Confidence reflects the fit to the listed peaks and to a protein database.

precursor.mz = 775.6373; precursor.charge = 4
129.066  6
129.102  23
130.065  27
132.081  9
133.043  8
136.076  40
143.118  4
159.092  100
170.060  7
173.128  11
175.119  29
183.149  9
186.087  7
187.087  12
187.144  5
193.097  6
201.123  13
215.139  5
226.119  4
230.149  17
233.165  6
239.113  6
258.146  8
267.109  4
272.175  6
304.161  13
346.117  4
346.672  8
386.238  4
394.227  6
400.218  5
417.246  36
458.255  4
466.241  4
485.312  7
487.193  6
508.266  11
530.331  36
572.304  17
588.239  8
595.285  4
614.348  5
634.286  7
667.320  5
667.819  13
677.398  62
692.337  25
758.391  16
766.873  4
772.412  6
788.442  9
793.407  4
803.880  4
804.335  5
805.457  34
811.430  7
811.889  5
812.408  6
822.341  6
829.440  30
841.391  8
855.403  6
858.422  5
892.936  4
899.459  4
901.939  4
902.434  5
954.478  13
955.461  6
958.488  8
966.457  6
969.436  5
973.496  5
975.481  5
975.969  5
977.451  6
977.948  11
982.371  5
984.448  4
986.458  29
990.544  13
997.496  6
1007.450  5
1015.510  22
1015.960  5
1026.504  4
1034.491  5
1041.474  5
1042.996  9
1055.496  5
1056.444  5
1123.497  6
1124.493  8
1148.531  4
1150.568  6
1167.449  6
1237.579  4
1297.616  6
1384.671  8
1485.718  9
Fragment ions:
175.12	y(1) +R
304.16	y(2) +E
417.25	y(3) +L
530.33	y(4) +I
677.40	y(5) +F
805.46	y(6) +Q
990.54	y(8) +GQ
1150.57	y(9) +C(cam)
1384.67	y(11) +SF
1485.72	y(12) +T
811.89	y(13)++ +H
986.46	y(16)++ +GYE
1043.00	y(17)++ +I
201.12	b(2) +SL
386.24	b(3) +K(cam)
485.31	b(4) +V
614.35	b(5) +E
829.44	b(8) +SGA
1015.51	b(9) +W
508.27	b(9)++
858.42	b(15)++
901.94	b(16)++ +S
975.48	b(17)++ +F
1055.50	b(18)++ +C(cam)
400.22	y(3)-NH3
394.23	y(6)-H2O++
458.26	y(7)-H2O++
977.45	y(16)-H2O++
977.95	y(16)-NH3++
1034.49	y(17)-NH3++
811.43	b(8)-H2O
812.41	b(8)-NH3
892.94	b(16)-H2O++
966.46	b(17)-H2O++
173.13	a(2)
129.07	internal GA
186.09	internal GQ
239.11	internal HT
267.11	internal EH
346.12	internal C(cam)GQ
487.19	internal GYEH
133.04	imm C(cam)
136.08	imm Y
159.09	imm W
902.43	b(16)++ isotope
Possible sequences:
  SLK(cam)VESGAWIGYEHTSFC(cam)GQQFILER, uncertain
  (cam)-SLKVESGAWIGYEHTSFC(cam)GQQFILER, outside chance
Measured neutral mass: 3098.520 Da

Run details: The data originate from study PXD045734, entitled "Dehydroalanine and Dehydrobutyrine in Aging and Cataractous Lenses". The sample was prepared from Homo sapiens. Sample details: material: lens fiber cells; extract: urea-insoluble fraction; lens region: outer nucleus. Protein cleavage by trypsin. Which instrument and fragmentation? Q Exactive and HCD.